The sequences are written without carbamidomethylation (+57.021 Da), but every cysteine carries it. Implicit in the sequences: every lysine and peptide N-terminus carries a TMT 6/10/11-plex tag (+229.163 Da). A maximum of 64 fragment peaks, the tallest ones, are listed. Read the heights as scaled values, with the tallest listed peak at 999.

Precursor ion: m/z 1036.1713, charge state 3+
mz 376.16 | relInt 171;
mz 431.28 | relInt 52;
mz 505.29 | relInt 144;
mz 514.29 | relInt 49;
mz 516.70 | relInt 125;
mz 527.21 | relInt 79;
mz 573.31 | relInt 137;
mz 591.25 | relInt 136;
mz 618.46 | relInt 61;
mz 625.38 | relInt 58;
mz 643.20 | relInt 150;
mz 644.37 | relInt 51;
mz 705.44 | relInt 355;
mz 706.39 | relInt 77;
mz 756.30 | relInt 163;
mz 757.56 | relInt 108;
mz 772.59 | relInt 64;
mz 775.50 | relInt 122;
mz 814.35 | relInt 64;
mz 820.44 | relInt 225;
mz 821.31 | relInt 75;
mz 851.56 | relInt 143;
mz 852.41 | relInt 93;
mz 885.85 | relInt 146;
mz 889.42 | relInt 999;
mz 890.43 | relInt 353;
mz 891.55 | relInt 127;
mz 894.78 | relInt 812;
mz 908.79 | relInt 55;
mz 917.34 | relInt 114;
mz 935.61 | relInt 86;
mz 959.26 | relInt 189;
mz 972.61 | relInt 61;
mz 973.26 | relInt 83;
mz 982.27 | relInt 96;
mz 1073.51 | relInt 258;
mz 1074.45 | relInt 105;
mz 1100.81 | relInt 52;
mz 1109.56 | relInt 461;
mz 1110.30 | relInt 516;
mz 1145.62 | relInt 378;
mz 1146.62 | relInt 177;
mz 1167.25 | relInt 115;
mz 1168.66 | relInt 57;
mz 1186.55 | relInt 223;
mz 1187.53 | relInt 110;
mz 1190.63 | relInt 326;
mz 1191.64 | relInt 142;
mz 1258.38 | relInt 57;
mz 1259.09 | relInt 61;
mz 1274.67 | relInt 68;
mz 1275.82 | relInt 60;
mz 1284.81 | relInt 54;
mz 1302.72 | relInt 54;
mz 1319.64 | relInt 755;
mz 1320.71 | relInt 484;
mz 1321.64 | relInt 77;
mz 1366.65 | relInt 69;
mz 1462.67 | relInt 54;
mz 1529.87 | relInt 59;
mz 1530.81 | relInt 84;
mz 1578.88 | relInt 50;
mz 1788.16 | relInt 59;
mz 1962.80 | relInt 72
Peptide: M[+15.9949]VDPSNPGFEPIDGMELPDDSLEK, probability 99%
Mods: oxidation on M1
Formula: C129[13C]8H214N28[15N]2O47S2
Calculated mass: 3105.4928 Da
Precursor error: -0.2 ppm
Intensity explained: 72%
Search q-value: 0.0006
From protein: Carbamoyl phosphate synthase arginine-specific large chain (PECAL_2P09950, A0A8J2SHG6)
Organism: Pelagomonas calceolata
Stretches of unproven order: M1-D3, P4-S5, P7-F9, P11-I12
What each peak is: 376.16 (y1), 505.29 (y2), 516.70 (y7++), 573.31 (b3-H2O or y8++), 591.25 (b3), 618.46 (y3), 705.44 (y4), 706.39 (y4 iso1), 756.30 (b12-H2O++), 775.50 (b5), 820.44 (y5), 821.31 (y5 iso1), 851.56 (b14++), 885.85 (y14-NH3++ or y14-H2O++), 889.42 (b6), 890.43 (b6 iso1), 894.78 (y14++), 917.34 (b15++ or y6-H2O), 935.61 (y6), 959.26 (y15++), 972.61 (b16-H2O++), 1109.56 (y18++), 1145.62 (y8), 1146.62 (y8 iso1), 1190.63 (b9), 1191.64 (b9 iso1), 1259.09 (y21++), 1274.67 (y9), 1275.82 (y9 iso1), 1302.72 (b10-NH3), 1319.64 (b10), 1320.71 (b10 iso1), 1462.67 (y11), 1529.87 (b12)

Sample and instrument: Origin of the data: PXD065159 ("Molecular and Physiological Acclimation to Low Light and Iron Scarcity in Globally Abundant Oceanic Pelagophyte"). The analysed material came from Pelagomonas calceolata. Experimental condition: strain: CCMP1756; material: cells; medium: Aquil synthetic seawater; mixed conditions: iron replete, deplete and resupply at high and low light, day and night, plus pooled reference; fraction: 4. Proteins were cut into peptides with trypsin. The measurements used LTQ Orbitrap Velos as the mass spectrometer and CID for fragmentation. Fragment masses are of low resolution, good to about 0.5 m/z.